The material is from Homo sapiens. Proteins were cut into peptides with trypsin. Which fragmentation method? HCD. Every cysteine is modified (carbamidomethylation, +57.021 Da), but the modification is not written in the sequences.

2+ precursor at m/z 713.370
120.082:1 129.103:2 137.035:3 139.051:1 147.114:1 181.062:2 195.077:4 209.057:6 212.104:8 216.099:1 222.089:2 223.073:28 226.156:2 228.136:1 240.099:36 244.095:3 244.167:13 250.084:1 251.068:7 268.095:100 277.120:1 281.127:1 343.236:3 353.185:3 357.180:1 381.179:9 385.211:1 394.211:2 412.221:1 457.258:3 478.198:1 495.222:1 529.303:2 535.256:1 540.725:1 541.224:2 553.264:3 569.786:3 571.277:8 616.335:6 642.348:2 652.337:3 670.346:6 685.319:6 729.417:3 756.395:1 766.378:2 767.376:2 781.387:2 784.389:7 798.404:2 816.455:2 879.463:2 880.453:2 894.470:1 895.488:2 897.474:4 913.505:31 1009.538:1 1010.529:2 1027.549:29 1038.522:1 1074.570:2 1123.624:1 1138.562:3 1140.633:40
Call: (+42.01)-NEINPSLSADVPK [0.99]
Elemental formula: C61H100N16O23; Calculated monoisotopic mass: 1424.7147 Da; Matched intensity: 63%; Backbone bonds with an ion: 10 of 12; Protein: Ethanolamine kinase 2 (ETNK2, Q9NVF9); Location: 209-221; Organism: Homo sapiens; Observed mass: 1424.725 Da; Order not shown by the fragments: N1-E2, A9-D10
Peak labels: 129.10 y1-H2O+; 147.11 y1+; 212.10 internal NP; 226.16 y2-H2O+; 228.14 internal IN; 244.17 y2+; 268.10 b2-H2O+; 343.24 y3+; 357.18 internal EIN; 381.18 b3-H2O+; 385.21 internal PSLS; 412.22 internal INPS; 457.26 y9++; 495.22 b4-H2O+; 529.30 y5+; 571.28 internal PSLSAD; 616.34 y6+; 729.42 y7+; 816.46 y8+; 895.49 y9-H2O+; 913.51 y9+; 1009.54 y10-H2O+; 1010.53 y10-NH3+; 1027.55 y10+; 1140.63 y11+